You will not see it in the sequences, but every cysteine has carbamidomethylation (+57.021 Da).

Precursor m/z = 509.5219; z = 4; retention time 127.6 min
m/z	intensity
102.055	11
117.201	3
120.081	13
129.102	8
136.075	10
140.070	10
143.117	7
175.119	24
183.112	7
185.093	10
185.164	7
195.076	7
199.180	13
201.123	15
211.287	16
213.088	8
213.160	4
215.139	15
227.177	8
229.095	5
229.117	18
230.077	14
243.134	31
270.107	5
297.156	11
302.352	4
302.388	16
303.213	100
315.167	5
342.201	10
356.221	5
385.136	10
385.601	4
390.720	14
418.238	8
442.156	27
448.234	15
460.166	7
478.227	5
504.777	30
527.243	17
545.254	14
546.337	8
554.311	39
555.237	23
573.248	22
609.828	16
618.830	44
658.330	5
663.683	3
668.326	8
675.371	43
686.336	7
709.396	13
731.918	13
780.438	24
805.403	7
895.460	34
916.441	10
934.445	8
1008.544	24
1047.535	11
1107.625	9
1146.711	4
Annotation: 303.213 = y2+ | 618.830 = y10++ | 675.371 = y11++ | 554.311 = y9++ | 895.460 = y7+ | 243.134 = internal-LE | 504.777 = y8++ | 442.156 = b5-H2O+ | 175.119 = y1+ | 1008.544 = y8+ | 780.438 = y6+ | 555.237 = b6-H2O+ | 573.248 = b6+ | 229.117 = internal-EV | 609.828 = y10-H2O++ | 201.123 = internal-EV-CO | 215.139 = internal-LE-CO | 448.234 = y7++ | 230.077 = internal-GDG | 545.254 = a6+ | 390.720 = y6++ | 709.396 = y5+ | 731.918 = y12++ | 199.180 = internal-II-CO | 102.055 = a1+ | 136.075 = imm Y | 342.201 = internal-LEV | 385.136 = b4-H2O+ | 1107.625 = y9+ | 546.337 = y4+ | 668.326 = b7-H2O+ | 227.177 = internal-II | 213.088 = b2-H2O+ | 418.238 = y3+ | 686.336 = b7+ | 185.164 = internal-VL-CO | 460.166 = b5+ | 478.227 = internal-DAYK | 356.221 = internal-ILE | 270.107 = b3-H2O+ | 658.330 = a7+ | 213.160 = internal-VL
Interpretation: ETGDGIILEVLDAYKDKR 0.99
Mods: none
Chemical formula: C89H147N23O31
Backbone bonds with an ion: 13 of 17
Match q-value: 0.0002
Order taken from the database: E1-G5

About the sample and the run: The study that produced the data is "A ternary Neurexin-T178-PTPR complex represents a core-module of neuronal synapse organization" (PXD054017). The study covers Mus musculus and Rattus norvegicus. Experimental condition: material: brain membrane fraction; treatment: none (input membranes); method: Q Exactive HF-X, HCD top25. The protease here was trypsin. Which fragmentation method? HCD.